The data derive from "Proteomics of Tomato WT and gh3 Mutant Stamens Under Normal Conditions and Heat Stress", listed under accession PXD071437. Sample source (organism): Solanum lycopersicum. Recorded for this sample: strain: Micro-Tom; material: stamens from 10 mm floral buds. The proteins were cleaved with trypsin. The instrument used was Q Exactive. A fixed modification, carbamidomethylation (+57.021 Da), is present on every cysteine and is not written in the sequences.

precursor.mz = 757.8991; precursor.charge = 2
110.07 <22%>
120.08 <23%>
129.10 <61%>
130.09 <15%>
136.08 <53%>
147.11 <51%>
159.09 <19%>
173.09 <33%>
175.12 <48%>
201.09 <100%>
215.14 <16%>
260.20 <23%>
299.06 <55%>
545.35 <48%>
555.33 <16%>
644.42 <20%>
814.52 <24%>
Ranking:
* AEADANEGLVWVLK [0.90]
PTMs: none
Elemental formula: C68H107N17O22
Theoretical neutral mass: 1513.7777 Da
Error: +4.0 ppm
Explained intensity: 63%
Bonds covered: 6 of 13
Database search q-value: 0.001
Organism: Solanum lycopersicum
Precursor neutral mass: 1513.784 Da
Order taken from the database: A1-E2, A3-E7, G8-L9, W11-V12
Explained peaks:
* 129.10 = y1-H2O
* 130.09 = y1-NH3
* 147.11 = y1
* 159.09 = W immonium
* 173.09 = a2
* 201.09 = b2
* 260.20 = y2
* 545.35 = y4
* 644.42 = y5
* 814.52 = y7